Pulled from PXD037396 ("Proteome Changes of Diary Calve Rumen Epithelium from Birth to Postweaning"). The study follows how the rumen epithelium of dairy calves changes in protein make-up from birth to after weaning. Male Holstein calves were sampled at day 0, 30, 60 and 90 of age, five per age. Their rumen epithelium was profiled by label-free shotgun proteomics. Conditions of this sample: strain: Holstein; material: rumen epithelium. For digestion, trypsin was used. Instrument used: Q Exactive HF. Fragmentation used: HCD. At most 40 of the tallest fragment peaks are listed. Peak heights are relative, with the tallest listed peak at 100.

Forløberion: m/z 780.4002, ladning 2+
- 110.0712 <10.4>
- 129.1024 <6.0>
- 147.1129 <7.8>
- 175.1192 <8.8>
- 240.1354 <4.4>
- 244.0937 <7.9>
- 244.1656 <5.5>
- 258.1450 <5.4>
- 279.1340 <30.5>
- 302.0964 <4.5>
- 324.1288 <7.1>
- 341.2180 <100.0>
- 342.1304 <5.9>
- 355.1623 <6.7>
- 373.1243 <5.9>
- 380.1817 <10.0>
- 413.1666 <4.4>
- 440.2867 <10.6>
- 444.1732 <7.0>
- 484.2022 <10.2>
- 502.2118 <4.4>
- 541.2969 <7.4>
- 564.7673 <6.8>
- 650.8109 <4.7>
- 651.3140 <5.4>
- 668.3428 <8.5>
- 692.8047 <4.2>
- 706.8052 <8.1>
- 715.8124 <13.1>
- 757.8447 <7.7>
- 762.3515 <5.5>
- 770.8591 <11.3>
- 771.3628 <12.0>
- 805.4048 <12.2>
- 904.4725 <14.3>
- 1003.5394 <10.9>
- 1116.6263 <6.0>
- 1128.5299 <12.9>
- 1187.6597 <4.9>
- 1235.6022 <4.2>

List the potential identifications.
DQEALVVHHENIR
ID confidence: 0.99

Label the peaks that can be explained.
- y1, 175.12
- y5, 668.34
- y6, 805.40
- y7, 904.47
- y8, 1003.54
- y9, 1116.63
- y10, 1187.66
- b2, 244.09
- b4, 444.17
- y5-NH3, 651.31
- imm(H), 110.07

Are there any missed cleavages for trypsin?
No site was missed.